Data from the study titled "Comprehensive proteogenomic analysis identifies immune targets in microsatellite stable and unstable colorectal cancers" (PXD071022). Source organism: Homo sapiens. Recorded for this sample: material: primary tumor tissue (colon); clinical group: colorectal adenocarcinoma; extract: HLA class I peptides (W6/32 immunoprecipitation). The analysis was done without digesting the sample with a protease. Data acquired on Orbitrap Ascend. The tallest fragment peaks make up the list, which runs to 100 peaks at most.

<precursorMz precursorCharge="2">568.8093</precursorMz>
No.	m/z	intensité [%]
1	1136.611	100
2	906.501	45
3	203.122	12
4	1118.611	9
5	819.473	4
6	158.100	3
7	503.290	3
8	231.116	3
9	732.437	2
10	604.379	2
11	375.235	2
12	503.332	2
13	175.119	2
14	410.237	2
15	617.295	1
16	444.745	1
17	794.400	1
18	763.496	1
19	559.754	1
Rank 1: MVSSQTKTVR
Est. probability: 0.99
Monoisotopic mass: 1135.6019 Da
Explained intensity: 91%
Cleavages seen: 8 of 9
Protein's organism: Homo sapiens
Observed mass: 1135.604 Da
Order taken from the database: T8-V9
Annotation: 175.119: y1; 203.122: a2; 231.116: b2; 375.235: y3; 410.237: y7++; 444.745: y8-H2O++; 503.290: y9++; 503.332: y4; 604.379: y5; 732.437: y6; 819.473: y7; 906.501: y8; 1136.611: precursor